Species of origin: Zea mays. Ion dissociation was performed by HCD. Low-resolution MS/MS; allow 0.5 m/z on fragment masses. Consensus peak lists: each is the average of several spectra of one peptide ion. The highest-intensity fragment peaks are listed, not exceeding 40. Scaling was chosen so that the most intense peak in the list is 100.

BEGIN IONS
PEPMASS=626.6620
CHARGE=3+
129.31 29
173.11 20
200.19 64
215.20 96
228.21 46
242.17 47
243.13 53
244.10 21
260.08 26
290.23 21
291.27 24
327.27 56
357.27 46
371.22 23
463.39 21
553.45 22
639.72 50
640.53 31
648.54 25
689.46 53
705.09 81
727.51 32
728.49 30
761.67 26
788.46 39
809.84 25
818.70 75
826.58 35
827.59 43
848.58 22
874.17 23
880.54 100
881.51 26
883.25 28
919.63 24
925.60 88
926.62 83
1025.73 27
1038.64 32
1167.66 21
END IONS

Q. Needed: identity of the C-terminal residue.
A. K (lysine).

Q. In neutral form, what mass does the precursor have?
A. 1876.964 Da, the result of (m/z minus 1.00728) times 3.

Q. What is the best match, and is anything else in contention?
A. {"LENLLQELHVSSSHSGK": "99%"}

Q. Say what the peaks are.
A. 215.20: a2+ | 925.60: y9+ | 705.09: y13++ | 818.70: y15++ | 689.46: y7+ | 243.13: b2+ | 357.27: b3+ | 788.46: y8+ | 1038.64: y10+ | 883.25: y16++ | 761.67: y14++ | 648.54: y12++ | 291.27: y3+ | 874.17: y16-H2O++ | 1167.66: y11+ | 463.39: y9++

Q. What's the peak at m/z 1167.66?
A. m/z 1167.66, ion y11+, the last 11 residues (ELHVSSSHSGK), charge 1+.

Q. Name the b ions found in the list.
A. b2 and b3.